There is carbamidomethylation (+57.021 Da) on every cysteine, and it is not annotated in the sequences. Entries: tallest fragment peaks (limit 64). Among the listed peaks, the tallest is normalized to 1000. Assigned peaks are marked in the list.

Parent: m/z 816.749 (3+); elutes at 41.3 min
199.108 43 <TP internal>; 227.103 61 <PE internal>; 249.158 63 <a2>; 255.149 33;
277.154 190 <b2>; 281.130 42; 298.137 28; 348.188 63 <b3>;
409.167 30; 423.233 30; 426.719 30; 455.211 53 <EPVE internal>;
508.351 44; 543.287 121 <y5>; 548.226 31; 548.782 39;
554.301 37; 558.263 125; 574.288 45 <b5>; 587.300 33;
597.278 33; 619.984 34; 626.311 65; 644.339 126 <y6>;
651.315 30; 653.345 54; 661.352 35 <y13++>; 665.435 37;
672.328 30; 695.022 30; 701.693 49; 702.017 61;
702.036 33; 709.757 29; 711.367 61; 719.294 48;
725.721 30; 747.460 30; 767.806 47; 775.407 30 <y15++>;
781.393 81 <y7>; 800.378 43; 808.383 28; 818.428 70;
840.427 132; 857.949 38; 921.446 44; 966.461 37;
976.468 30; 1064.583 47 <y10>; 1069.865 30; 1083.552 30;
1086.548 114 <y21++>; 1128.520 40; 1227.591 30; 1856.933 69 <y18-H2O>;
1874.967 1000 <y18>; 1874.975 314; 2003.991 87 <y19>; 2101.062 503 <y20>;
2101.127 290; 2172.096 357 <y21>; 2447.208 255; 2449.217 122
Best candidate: IYAPEPVEEVAADAVLHTPEAAR
Est. probability: 0.90
Other candidates: nothing close
PTMs: none; Molecular formula: C109H170N28O36; Backbone bonds with an ion: 10 of 22; Protein match: 3-methylmercaptopropionyl-CoA ligase (CCNA_00970, A0A0H3C895); Position in protein: 576-598; Species: Caulobacter vibrioides; Observed mass: 2447.225 Da; Order taken from the database: I1-Y2, P6-E8, E9-V10, A11-D13, A14-L16, P19-R23

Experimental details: Derived from Caulobacter vibrioides NA1000. Sample conditions: strain: NA1000; material: whole cells. Digestion was done with trypsin. Recorded on timsTOF Pro.